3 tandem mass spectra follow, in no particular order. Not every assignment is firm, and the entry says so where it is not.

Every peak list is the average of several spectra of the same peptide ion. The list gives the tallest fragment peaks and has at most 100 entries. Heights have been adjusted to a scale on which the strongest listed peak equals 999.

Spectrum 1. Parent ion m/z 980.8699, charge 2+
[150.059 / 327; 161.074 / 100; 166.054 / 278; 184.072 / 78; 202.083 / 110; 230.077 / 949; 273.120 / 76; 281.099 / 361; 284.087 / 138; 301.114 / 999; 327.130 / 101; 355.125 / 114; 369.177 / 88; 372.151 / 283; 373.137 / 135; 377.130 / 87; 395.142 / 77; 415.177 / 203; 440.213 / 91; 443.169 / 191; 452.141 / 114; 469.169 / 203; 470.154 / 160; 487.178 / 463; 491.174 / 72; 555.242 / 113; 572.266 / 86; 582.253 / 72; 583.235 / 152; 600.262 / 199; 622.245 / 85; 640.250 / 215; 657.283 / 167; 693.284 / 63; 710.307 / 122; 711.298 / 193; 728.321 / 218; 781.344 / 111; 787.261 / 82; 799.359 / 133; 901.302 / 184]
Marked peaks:
150.059  y1+
202.083  a2+
230.077  b2+
273.120  a3+
281.099  y2+
284.087  b3-NH3+
301.114  b3+
355.125  b4-NH3+
372.151  b4+
373.137  internal DAAD
377.130  y4-H2O+
395.142  y4+
469.169  b5-H2O+
470.154  b5-NH3+
487.178  b5+
572.266  a6+
582.253  b6-H2O+
583.235  b6-NH3+
600.262  b6+
657.283  b7+
710.307  b8-H2O+
711.298  b8-NH3+
728.321  b8+
781.344  b9-H2O+
787.261  y8+
799.359  b9+
901.302  y10+
Candidates, best first:
1. NDAADLGAAGGM[+15.9949]GGM[+15.9949]GGMGGMM (prob. 0.80)
2. NDAADLGAAGGM[+15.9949]GGMGGM[+15.9949]GGMM (prob. 0.20)
Localization is not certain.

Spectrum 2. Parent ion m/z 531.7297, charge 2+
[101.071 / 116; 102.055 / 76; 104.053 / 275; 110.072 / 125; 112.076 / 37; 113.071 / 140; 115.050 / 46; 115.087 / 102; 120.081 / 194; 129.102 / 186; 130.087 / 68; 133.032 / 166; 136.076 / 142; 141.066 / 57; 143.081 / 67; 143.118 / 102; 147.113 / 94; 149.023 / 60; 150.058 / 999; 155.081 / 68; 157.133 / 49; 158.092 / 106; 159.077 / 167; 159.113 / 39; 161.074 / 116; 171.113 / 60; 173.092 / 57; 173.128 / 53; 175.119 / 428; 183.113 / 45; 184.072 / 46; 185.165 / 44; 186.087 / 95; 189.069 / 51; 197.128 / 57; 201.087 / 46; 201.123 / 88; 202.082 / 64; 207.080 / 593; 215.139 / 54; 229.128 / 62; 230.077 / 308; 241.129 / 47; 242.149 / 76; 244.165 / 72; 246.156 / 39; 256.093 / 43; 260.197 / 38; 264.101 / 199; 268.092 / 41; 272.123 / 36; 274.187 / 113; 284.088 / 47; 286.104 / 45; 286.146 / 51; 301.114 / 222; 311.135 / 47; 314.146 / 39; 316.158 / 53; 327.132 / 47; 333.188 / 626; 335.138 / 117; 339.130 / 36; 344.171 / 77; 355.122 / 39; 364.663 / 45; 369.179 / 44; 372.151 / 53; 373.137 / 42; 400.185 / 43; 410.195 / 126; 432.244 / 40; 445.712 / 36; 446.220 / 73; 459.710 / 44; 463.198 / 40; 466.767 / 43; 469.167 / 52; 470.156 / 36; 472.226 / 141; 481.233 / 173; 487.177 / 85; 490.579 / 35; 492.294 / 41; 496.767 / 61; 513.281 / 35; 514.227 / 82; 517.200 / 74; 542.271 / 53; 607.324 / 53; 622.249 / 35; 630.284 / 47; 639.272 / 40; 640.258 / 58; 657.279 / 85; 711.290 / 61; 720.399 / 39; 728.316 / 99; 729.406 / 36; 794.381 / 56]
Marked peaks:
104.053  imm(M)
150.058  y1+
186.087  internal AGG
189.069  y2-H2O+
202.082  a2+
207.080  y2+
230.077  b2+
242.149  internal LGA
264.101  y3+
284.088  b3-NH3+
301.114  b3+
335.138  y4+
355.122  b4-NH3+
372.151  b4+
373.137  internal DAAD
463.198  y6+
469.167  b5-H2O+
470.156  b5-NH3+
487.177  b5+
639.272  b7-H2O+
640.258  b7-NH3+
657.279  b7+
711.290  b8-NH3+
728.316  b8+
Candidates, best first:
1. NDAADLGAAGGM (prob. 0.99)
Calculated monoisotopic mass: 1061.4448 Da

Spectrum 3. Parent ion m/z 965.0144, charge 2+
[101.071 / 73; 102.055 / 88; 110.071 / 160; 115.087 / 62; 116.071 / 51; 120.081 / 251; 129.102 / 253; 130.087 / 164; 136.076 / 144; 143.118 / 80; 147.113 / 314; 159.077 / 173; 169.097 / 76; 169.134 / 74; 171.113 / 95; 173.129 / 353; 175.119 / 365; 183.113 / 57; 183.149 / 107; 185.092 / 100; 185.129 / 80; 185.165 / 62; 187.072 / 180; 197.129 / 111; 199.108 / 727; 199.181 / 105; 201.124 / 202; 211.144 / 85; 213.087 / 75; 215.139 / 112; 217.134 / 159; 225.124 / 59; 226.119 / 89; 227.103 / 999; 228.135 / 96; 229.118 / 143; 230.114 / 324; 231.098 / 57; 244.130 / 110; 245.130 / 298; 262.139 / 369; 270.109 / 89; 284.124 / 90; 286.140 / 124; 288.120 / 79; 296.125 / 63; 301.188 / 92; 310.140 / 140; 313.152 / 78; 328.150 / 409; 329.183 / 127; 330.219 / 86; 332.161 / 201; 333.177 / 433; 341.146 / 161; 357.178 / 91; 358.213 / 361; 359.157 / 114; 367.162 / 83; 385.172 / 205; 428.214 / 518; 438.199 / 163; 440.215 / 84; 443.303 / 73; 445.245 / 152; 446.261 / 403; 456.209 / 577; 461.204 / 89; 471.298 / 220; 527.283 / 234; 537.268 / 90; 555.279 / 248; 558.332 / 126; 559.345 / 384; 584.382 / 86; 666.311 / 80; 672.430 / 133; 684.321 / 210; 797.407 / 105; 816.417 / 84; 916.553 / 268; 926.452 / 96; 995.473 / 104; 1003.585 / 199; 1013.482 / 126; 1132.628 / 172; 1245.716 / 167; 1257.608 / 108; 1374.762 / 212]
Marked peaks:
102.055  imm(E)
120.081  imm(F)
129.102  y1-H2O+
130.087  y1-NH3+
143.118  internal AV-CO
147.113  y1+
159.077  internal TG
171.113  internal AV
185.092  internal SP
185.129  internal LA
187.072  internal AD
199.108  a2+
201.124  internal VE-CO
213.087  internal ET-H2O
217.134  internal PF-CO
227.103  b2+
228.135  internal GAV
229.118  internal VE
230.114  internal TGA
231.098  internal ET
244.130  y2-H2O+
245.130  internal PF
262.139  y2+
270.109  internal ETG-H2O
288.120  internal ETG
310.140  b3-H2O+
328.150  b3+
329.183  internal TGAV
332.161  internal SPF
333.177  y3+
357.178  a4+
358.213  internal PFI
359.157  internal ETGA
367.162  b4-H2O+
385.172  b4+
428.214  a5+
438.199  b5-H2O+
445.245  internal SPFI
446.261  y4+
456.209  b5+
461.204  internal ESPF
471.298  internal PFIL
527.283  a6+
537.268  b6-H2O+
555.279  b6+
559.345  y5+
584.382  internal PFILL
666.311  b7-H2O+
672.430  y6+
684.321  b7+
797.407  b8+
916.553  y8+
926.452  b9+
995.473  b10-H2O+
1003.585  y9+
1013.482  b10+
1132.628  y10+
1245.716  y11+
1257.608  b12+
1374.762  y12+
Candidates, best first:
1. PETGAVELESPFILLADK (prob. 0.99)
Calculated monoisotopic mass: 1928.0143 Da

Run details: Sample: Escherichia coli. Fragmentation method: HCD.